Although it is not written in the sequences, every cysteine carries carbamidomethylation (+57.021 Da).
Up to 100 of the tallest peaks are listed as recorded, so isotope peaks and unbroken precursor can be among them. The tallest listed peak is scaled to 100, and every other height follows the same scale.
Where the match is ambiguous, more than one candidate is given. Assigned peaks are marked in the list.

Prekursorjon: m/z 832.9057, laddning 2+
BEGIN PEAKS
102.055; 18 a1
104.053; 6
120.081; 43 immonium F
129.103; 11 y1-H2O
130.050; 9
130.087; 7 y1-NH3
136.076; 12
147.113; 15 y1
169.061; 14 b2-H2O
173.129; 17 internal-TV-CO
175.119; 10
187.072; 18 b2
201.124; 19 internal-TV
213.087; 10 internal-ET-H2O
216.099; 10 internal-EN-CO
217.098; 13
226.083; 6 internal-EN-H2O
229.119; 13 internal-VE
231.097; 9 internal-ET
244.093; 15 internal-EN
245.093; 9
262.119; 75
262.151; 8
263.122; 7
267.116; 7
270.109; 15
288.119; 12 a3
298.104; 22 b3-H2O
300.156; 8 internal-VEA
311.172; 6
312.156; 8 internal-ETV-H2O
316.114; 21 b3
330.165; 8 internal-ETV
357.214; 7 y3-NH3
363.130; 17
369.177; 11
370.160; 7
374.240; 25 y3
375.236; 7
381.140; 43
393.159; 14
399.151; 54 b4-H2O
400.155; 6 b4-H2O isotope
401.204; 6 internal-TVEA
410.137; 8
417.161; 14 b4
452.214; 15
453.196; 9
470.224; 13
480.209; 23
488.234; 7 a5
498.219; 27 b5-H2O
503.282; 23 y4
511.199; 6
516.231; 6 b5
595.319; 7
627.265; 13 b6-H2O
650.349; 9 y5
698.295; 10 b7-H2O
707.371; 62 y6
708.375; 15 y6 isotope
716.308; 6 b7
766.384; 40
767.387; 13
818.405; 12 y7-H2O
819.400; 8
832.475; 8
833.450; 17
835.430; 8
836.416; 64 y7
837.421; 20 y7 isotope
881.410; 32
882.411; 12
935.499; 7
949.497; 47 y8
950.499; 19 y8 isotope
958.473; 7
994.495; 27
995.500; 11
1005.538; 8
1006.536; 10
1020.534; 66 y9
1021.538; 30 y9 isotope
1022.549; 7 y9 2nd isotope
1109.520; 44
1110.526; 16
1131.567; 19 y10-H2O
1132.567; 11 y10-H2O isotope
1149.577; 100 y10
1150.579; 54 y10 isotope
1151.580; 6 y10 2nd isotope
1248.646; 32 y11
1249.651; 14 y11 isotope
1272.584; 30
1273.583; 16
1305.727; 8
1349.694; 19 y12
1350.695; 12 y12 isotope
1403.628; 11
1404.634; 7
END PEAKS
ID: EGETVEAIEGFENLK - near certain, 99%
Molecular formula: C72H113N17O28
Monoisotopic mass: 1663.7941 Da
Matched intensity: 62%
Bond coverage: 12 of 14
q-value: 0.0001
Source protein: Lethal(2) giant larvae protein homolog 1-like isoform X1 (LOC116296285, A0A6P8I5D4)
Location: 1122-1136
Specificity: one end was not made by the enzyme
Residues the ladder does not order: E1-G2, N13-L14

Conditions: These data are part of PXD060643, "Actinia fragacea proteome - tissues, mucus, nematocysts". The sample derives from Actinia fragacea. Sample details: extract: SDT buffer protein extract, trypsin digest. Protein digestion was performed with trypsin. The instrument was Q Exactive HF, and the fragmentation method was HCD.